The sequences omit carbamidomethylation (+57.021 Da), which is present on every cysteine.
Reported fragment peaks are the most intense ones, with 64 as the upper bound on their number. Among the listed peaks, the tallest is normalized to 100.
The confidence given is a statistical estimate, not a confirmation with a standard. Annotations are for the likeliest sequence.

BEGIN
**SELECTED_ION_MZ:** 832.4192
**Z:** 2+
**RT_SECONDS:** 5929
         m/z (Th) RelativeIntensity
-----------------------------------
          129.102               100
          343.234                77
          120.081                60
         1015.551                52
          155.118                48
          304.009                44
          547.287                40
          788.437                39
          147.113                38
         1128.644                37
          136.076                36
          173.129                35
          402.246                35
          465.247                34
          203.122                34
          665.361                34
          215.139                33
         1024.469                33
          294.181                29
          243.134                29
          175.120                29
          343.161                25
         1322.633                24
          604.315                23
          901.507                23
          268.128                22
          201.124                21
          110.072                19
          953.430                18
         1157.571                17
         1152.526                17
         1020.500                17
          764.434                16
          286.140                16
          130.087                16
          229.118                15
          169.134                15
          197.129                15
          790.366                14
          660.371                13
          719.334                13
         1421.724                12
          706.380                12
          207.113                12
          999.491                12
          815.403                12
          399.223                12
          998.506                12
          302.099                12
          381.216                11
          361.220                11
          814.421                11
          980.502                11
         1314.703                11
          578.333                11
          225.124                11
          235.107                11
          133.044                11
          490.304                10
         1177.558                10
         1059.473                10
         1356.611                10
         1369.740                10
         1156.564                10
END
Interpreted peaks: y1 (175.120), y3 (361.220), y5 (547.287), y6 (660.371), y7 (788.437), y8 (901.507), y9 (1015.551), y10 (1128.644), y12 (1314.703), b2 (235.107), b11-18 (1156.564), a2 (207.113), internal-DGE (302.099), immonium F (120.081)
ID: FSDGEINIQIGESVR (high, 99%)
PTMs: none
Error: +1.5 ppm
Share of listed intensity explained: 24%
Bond coverage: 10 of 14
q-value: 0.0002
Protein: Ribose-phosphate pyrophosphokinase (prsA, A0AAI8MN56)
Location: 35-49
Protein's organism: Helicobacter cinaedi
Observed mass: 1662.824 Da
Stretches of unproven order: F1-S2, G4-E5, G11-E12, S13-V14

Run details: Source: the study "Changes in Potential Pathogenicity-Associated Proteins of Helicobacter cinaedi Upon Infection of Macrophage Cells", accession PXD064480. The sample comes from Helicobacter cinaedi CCUG 18818 = ATCC BAA-847. Recorded for this sample: strain: ATCC BAA-847. The protease here was trypsin. The mass spectrometer was Q Exactive HF.